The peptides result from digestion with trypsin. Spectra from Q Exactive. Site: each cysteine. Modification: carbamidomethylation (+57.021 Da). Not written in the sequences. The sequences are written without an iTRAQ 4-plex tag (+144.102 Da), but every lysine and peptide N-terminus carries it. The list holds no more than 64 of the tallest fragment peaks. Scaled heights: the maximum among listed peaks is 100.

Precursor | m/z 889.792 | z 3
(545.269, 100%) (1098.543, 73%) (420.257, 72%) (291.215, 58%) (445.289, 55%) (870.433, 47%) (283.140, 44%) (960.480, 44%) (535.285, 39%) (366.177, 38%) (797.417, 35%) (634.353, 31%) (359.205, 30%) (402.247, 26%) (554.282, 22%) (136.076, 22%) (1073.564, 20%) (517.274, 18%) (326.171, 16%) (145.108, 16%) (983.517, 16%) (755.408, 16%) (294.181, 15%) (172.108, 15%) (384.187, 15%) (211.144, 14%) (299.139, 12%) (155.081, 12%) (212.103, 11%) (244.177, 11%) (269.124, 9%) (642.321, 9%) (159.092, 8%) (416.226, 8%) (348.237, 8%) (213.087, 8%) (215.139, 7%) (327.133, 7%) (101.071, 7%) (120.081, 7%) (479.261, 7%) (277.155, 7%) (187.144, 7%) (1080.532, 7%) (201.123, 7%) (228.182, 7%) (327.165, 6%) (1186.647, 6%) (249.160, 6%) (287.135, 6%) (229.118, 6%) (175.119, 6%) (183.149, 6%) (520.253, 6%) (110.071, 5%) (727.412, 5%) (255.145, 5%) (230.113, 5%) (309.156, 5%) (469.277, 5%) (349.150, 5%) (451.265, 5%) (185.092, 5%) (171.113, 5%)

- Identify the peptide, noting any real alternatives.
  VN[+0.9840]GEPLDLDPGQTLIYYVDEK (prob. 0.99)

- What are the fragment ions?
  545.269 b4
1098.543 b9
420.257 y2
291.215 y1
870.433 b7
283.140 internal PGQ
960.480 y6
535.285 y3
797.417 y5
634.353 y4
359.205 b2
402.247 y2-H2O
554.282 internal PLDLD
136.076 Imm-Y
1073.564 y7
517.274 y3-H2O
326.171 internal PLD
145.108 whole tag
983.517 b8
755.408 b6
384.187 internal PGQT
211.144 internal PL
299.139 internal YY-CO
155.081 internal PG
212.103 internal QT-H2O
244.177 b1
269.124 internal GQT-H2O
642.321 b5
416.226 b3
213.087 internal DP
215.139 internal TL
327.133 internal YY
101.071 Imm-Q
277.155 internal IY
187.144 internal TL-CO
1080.532 b9-H2O
201.123 internal LD-CO
1186.647 y8
249.160 internal IY-CO
287.135 internal GQT
229.118 internal LD
183.149 internal PL-CO
727.412 a6
230.113 internal QT
185.092 internal DP-CO

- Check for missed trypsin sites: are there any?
  None were missed.

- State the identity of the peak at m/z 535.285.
  The identity of the m/z 535.285 peak is y3: the last 3 residues (DEK), charge 1+.